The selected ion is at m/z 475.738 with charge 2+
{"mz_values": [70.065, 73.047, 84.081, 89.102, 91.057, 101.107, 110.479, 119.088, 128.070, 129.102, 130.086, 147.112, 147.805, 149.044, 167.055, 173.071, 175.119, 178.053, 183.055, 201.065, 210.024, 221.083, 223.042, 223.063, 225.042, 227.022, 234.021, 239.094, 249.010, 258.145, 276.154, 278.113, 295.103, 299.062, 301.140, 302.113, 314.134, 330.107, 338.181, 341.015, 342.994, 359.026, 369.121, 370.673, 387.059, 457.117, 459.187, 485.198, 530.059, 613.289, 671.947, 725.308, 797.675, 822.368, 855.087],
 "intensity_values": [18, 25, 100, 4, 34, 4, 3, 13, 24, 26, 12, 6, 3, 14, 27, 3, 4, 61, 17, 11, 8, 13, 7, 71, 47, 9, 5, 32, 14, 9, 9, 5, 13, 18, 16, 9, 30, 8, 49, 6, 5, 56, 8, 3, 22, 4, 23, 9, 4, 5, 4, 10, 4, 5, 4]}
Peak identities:
y1: 175.119
y2: 338.181
y6: 725.308
y7: 822.368
b6: 613.289
a1: 101.107
immonium P: 70.065
immonium K-NH3: 84.081
Leading candidate: KPGTNDYR (confidence 65%)
Measured neutral mass: 949.461 Da

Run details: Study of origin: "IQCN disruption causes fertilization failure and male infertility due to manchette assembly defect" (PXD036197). The sample derives from Mus musculus. The study examines how loss of the IQ-motif protein IQCN causes sperm head defects and fertilization failure. Calmodulin was immunoprecipitated from testes of wild-type and Iqcn knockout mice (two per group) and co-precipitated proteins were quantified label-free by LC-MS to find calmodulin-binding proteins altered by IQCN loss. Recorded for this sample: strain: C57BL/6J; material: testis; time: 8 weeks of age; extract: calmodulin immunoprecipitation eluate. The protein sample was treated with trypsin for digestion. Instrument of acquisition: Q Exactive HF. Fragments with a clear isotope pattern were recalculated as singly charged ions.